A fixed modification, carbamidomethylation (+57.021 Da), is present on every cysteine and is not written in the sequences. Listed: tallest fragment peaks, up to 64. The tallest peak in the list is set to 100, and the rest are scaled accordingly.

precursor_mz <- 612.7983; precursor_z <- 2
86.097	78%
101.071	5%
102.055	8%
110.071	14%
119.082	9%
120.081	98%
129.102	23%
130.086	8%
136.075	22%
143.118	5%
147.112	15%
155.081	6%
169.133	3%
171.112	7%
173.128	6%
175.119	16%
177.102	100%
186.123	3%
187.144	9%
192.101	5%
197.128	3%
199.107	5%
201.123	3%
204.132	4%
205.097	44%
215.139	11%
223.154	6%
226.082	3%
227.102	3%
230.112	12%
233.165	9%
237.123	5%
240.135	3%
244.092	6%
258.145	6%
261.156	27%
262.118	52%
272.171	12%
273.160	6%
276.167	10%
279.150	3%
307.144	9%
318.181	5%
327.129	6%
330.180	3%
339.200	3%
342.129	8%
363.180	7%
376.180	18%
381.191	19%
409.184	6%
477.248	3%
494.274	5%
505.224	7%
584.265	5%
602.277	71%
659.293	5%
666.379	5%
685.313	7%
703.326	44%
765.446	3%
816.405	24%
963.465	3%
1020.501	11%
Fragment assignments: a2 (177.10) | immonium F (120.08) | immonium L/I (86.10) | y6 (602.28) | b3 (262.12) | b2 (205.10) | y7 (703.33) | y3 (261.16) | y8 (816.41) | y1-H2O (129.10) | a4 (381.19) | y4 (376.18) | y1 (147.11) | int(IT) (215.14) | y10 (1020.50) | int(IT-CO) (187.14) | immonium E (102.06) | int(PED) (342.13) | y1-NH3 (130.09) | int(TP-CO) (171.11) | y7-H2O (685.31) | y5 (505.22) | b4 (409.18) | y6-H2O (584.27) | int(TP) (199.11) | int(GFI) (318.18) | y2 (204.13) | int(PE) (227.10) | y9 (963.47) | y2-H2O (186.12) | int(IT-H2O) (197.13)
Top hit: GFGFITPEDGGK - very strong, 99%
Calculated monoisotopic mass: 1223.5823 Da
Precursor mass error: -0.2 ppm
Measured neutral mass: 1223.582 Da

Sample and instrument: The peptides result from digestion with trypsin. For these measurements the instrument was Q Exactive.